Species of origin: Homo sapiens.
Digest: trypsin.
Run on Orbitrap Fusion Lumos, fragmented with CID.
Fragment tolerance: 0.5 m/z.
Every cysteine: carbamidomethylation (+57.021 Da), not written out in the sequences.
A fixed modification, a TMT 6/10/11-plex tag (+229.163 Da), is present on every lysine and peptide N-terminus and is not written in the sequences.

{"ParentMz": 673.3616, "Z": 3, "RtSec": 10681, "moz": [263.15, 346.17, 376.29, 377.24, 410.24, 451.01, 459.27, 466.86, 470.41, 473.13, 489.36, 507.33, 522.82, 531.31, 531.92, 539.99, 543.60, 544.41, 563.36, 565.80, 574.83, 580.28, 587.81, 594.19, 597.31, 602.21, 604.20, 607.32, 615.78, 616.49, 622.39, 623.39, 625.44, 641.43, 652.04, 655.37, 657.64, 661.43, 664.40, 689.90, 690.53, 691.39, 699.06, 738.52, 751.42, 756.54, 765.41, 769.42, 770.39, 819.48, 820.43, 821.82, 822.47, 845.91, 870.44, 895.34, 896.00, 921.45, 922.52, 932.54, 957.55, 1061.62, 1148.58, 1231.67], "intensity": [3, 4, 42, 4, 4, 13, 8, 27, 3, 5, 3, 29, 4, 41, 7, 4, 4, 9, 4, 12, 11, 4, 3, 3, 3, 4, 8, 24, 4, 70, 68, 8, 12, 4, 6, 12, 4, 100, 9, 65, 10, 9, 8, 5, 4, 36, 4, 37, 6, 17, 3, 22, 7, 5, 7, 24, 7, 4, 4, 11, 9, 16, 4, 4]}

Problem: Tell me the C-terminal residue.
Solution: Residue: lysine (K).

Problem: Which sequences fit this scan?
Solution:
1. SQVFQLESTFDMK (0.99)

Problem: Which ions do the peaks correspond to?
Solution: y1 at 376.29 | y1+i at 377.24 | b6^2 at 466.86 | y2-H2O at 489.36 | y2 at 507.33 | b7^2 at 531.31 | b3 at 544.41 | b8-H2O^2 at 565.80 | b8^2 at 574.83 | b9-H2O^2 at 616.49 | y3 at 622.39 | y3+i at 623.39 | b9^2 at 625.44 | y9-H2O^2 at 655.37 | y9^2 at 664.40 | b10-H2O^2 at 689.90 | b10^2 at 699.06 | y4-H2O at 751.42 | b11^2 at 756.54 | y4 at 769.42 | y4+i at 770.39 | b5 at 819.48 | b5+i at 820.43 | b12^2 at 821.82 | y5 at 870.44 | b6 at 932.54 | y6 at 957.55 | b7 at 1061.62 | b8 at 1148.58 | b9-H2O at 1231.67

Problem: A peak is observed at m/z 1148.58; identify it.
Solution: The m/z 1148.58 peak is b8, meaning the first 8 residues (SQVFQLES), charge 1+.

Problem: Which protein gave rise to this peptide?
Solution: Homeobox protein HMX3 (HMX3, A6NHT5), residues 237 to 249.